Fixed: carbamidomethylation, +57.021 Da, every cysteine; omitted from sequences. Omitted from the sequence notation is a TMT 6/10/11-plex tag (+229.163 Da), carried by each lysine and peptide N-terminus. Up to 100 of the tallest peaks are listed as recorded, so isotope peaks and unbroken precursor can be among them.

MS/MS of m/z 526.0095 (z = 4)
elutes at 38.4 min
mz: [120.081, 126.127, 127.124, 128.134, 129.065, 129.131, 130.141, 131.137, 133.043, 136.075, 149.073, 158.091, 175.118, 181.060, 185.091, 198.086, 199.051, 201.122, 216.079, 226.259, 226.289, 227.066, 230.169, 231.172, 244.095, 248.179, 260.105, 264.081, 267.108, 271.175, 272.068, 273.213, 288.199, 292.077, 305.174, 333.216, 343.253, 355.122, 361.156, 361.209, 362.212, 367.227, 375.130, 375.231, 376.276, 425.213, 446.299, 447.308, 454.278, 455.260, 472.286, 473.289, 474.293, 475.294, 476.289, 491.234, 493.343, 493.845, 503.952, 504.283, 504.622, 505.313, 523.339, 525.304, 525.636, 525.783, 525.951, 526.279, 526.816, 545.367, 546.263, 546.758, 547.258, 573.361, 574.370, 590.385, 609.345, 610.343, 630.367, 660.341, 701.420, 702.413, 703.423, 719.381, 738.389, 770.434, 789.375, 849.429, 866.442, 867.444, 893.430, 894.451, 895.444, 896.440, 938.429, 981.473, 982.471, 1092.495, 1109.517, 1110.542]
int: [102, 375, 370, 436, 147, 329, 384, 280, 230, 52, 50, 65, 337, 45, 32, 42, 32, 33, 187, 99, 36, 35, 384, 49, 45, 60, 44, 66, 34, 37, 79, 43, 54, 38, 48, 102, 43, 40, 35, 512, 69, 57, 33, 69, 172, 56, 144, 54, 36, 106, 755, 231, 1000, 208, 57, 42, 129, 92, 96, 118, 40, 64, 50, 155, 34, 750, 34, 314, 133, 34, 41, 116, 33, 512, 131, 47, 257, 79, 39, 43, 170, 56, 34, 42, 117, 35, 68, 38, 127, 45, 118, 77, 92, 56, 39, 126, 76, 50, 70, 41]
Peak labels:
ion	m/z
y1	175.12
y2	288.20
y3	375.23
y4	472.29
y5	609.35
y5²⁺	305.17
y6	738.39
y7	866.44
y8	981.47
y8²⁺	491.23
y9	1109.52
b1	361.21
b2	474.29
b3	573.36
b4	701.42
y1-NH3	158.09
y2-NH3	271.18
y4-H2O	454.28
y4-NH3	455.26
y7-NH3	849.43
y7-NH3²⁺	425.21
y9-NH3	1092.50
y9-H2O²⁺	546.26
y9-NH3²⁺	546.76
a1	333.22
a2	446.30
a3	545.37
int. PS	185.09
int. SI	201.12
int. MQ	260.11
int. CM-CO	264.08
int. EH	267.11
int. CM	292.08
int. MQD	375.13
immonium C(cam)	133.04
whole tag	230.17
tag reporter	126.13
tag reporter	127.12
tag reporter	128.13
tag reporter	129.13
tag reporter	130.14
tag reporter	131.14
whole tag iso1	231.17
b1 iso1	362.21
y4 iso1	473.29
b2 iso1	475.29
y9-NH3²⁺ iso1	547.26
b3 iso1	574.37
y5 iso1	610.34
y7 iso1	867.44
y8 iso1	982.47
Shortlist:
1. MLVQCMQDQEHPSIR (very strong)
Modifications: only the fixed ones
Theoretical neutral mass: 2100.0117 Da
Precursor mass error: -1.4 ppm
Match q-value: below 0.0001
Protein match: Importin-5 (IPO5, O00410)
Residues: 176-190
Organism: Homo sapiens
Measured neutral mass: 2100.009 Da

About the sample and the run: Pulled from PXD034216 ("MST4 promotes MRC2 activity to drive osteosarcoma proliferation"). Sample from Homo sapiens. Experimental condition: strain: SaOS-2; material: osteosarcoma cells; tmt mix: MST4 overexpression and empty vector control, three replicates each. The enzyme used for digestion was trypsin. How were the spectra acquired? On Orbitrap Fusion, using HCD.